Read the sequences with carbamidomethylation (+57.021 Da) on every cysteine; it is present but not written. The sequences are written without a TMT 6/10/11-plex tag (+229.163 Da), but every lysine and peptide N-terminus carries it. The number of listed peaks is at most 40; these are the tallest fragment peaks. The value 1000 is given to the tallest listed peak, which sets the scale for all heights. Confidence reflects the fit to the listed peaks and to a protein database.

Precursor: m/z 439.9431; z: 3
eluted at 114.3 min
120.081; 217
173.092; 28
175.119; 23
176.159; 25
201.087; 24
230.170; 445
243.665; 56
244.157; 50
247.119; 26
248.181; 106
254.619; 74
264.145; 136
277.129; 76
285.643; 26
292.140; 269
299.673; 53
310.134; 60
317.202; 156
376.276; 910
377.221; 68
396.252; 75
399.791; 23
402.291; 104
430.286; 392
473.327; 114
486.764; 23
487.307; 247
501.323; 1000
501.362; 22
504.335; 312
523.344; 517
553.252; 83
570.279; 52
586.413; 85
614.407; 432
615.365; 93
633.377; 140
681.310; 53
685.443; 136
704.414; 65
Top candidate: SLALAEQK (confidence 0.99)
Modified residues: only the fixed ones
Formula: C53[13C]8H106N12[15N]2O17
Calculated monoisotopic mass: 1316.8069 Da
Error: +0.4 ppm
Matched intensity: 70%
Protein's organism: Homo sapiens
Order taken from the database: none
Fragment ions: 376.276 = y1 | 504.335 = y2 | 633.377 = y3 | 704.414 = y4 | 317.202 = b1 | 430.286 = b2 | 501.323 = b3 | 614.407 = b4 | 685.443 = b5 | 487.307 = y2-NH3 | 244.157 = y2-NH3++ | 615.365 = y3-H2O | 402.291 = a2 | 473.327 = a3 | 586.413 = a4 | 173.092 = int(AE-CO) | 201.087 = int(AE) | 230.170 = whole tag

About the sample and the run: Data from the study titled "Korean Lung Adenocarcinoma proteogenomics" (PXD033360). The sample material stems from Homo sapiens. Recorded for this sample: material: lung tissue; clinical group: never-smoker lung adenocarcinoma without EGFR or ALK alteration; extract: tryptic peptides, high-pH reversed-phase fraction, global proteome; fraction: 6. Peptides were produced with trypsin as the protease. Mass spectrometer Q Exactive, fragmentation HCD.